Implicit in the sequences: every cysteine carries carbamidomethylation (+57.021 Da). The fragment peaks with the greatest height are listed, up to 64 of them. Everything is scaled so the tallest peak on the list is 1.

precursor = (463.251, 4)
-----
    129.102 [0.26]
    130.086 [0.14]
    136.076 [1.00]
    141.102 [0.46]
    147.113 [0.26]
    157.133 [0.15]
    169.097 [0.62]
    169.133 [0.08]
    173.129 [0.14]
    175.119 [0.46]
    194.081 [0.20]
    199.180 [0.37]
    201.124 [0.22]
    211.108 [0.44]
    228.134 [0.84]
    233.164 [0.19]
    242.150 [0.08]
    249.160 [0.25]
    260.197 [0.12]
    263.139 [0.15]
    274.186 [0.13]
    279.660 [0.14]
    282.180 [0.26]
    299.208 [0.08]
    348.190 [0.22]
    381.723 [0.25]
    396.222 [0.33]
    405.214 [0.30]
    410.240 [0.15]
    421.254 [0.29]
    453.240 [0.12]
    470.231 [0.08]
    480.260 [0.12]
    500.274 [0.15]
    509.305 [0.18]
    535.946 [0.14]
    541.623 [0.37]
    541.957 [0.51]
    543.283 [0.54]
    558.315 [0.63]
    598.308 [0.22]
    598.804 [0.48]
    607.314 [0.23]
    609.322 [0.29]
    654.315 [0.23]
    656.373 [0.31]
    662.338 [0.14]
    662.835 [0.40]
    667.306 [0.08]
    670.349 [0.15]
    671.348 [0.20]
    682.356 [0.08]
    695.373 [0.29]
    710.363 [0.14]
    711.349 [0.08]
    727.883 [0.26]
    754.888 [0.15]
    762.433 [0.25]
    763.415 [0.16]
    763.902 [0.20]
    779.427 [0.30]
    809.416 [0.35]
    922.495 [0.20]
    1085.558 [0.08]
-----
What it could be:
1) VQPALQQYINHHFVR, 0.99
PTMs: none | Elemental formula: C85H128N26O21 | Bonds covered: 12 of 14 | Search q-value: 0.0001 | From protein: Ferritin (PSYICH_LOCUS2826, A0A9P0CJ53) | Residues: 52-66 | Taxon: Psylliodes chrysocephalus | Order not fixed by the main ion series: V1-Q2, P3-A4
Explained peaks:
-----
    129.102 [0.26] <unassigned>
    130.086 [0.14] <unassigned>
    136.076 [1.00] <immonium Y>
    141.102 [0.46] <internal PA-CO>
    147.113 [0.26] <unassigned>
    157.133 [0.15] <unassigned>
    169.097 [0.62] <internal PA>
    169.133 [0.08] <unassigned>
    173.129 [0.14] <unassigned>
    175.119 [0.46] <y1>
    194.081 [0.20] <unassigned>
    199.180 [0.37] <unassigned>
    201.124 [0.22] <unassigned>
    211.108 [0.44] <b2-NH3>
    228.134 [0.84] <b2>
    233.164 [0.19] <unassigned>
    242.150 [0.08] <internal LQ>
    249.160 [0.25] <unassigned>
    260.197 [0.12] <unassigned>
    263.139 [0.15] <unassigned>
    274.186 [0.13] <y2>
    279.660 [0.14] <y4++>
    282.180 [0.26] <internal PAL>
    299.208 [0.08] <unassigned>
    348.190 [0.22] <y5++>
    381.723 [0.25] <unassigned>
    396.222 [0.33] <b4>
    405.214 [0.30] <y6++>
    410.240 [0.15] <internal QPAL>
    421.254 [0.29] <y3>
    453.240 [0.12] <y7-NH3++>
    470.231 [0.08] <unassigned>
    480.260 [0.12] <unassigned>
    500.274 [0.15] <unassigned>
    509.305 [0.18] <b5>
    535.946 [0.14] <unassigned>
    541.623 [0.37] <y13+++>
    541.957 [0.51] <y13+++ iso1>
    543.283 [0.54] <y8++>
    558.315 [0.63] <y4>
    598.308 [0.22] <unassigned>
    598.804 [0.48] <y9-NH3++>
    607.314 [0.23] <y9++>
    609.322 [0.29] <unassigned>
    654.315 [0.23] <unassigned>
    656.373 [0.31] <unassigned>
    662.338 [0.14] <unassigned>
    662.835 [0.40] <y10-NH3++>
    667.306 [0.08] <unassigned>
    670.349 [0.15] <unassigned>
    671.348 [0.20] <y10++>
    682.356 [0.08] <unassigned>
    695.373 [0.29] <y5>
    710.363 [0.14] <unassigned>
    711.349 [0.08] <unassigned>
    727.883 [0.26] <y11++>
    754.888 [0.15] <y12-NH3++>
    762.433 [0.25] <unassigned>
    763.415 [0.16] <unassigned>
    763.902 [0.20] <unassigned>
    779.427 [0.30] <unassigned>
    809.416 [0.35] <y6>
    922.495 [0.20] <y7>
    1085.558 [0.08] <y8>
-----

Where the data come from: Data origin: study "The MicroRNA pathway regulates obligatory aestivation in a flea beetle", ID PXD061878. Organism(s): Psylliodes chrysocephalus. Conditions of this sample: material: whole body, adult females (pool of 4). Proteolytic enzyme: trypsin. Instrument: Q Exactive, HCD.